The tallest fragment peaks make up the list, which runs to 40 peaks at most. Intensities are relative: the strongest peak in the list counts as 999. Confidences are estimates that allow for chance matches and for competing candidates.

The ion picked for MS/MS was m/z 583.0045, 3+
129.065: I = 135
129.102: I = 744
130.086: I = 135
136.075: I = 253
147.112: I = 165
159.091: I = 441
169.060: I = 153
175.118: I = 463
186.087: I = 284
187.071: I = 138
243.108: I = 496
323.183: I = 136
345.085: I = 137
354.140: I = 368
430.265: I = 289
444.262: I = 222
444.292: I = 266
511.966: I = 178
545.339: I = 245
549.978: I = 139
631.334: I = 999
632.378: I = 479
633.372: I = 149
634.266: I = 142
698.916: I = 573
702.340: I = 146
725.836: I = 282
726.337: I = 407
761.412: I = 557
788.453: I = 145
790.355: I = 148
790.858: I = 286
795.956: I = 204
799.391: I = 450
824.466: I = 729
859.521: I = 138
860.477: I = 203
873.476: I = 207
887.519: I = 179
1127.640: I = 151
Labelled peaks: 129.102 [a2]; 175.118 [y1]; 444.262 [b9 2+]; 511.966 [y14 3+]; 545.339 [y5]; 549.978 [y16 3+]; 633.372 [y12-H2O 2+]; 698.916 [y13 2+]; 761.412 [y7]; 795.956 [y15 2+]; 824.466 [y16 2+]; 859.521 [a9]; 860.477 [y8]; 887.519 [b9]; 1127.640 [y11]
Proposed sequence: VGGHLRPGIVQ(+0.98)SGSIIR (near certain)
Mods: deamidation on Q11 | Bond coverage: 9 of 16 | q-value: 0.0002 | Organism: Mus musculus | Order not shown by the fragments: L5-R6, P7-I9, Q11-S12, G13-I16

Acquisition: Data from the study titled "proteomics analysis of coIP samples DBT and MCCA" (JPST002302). Source organism: Mus musculus. Sample details: genotype: wild type; treatment: anti-MCCA antibody pull-down. Enzyme: trypsin. Instrument = Q Exactive; fragmentation = HCD.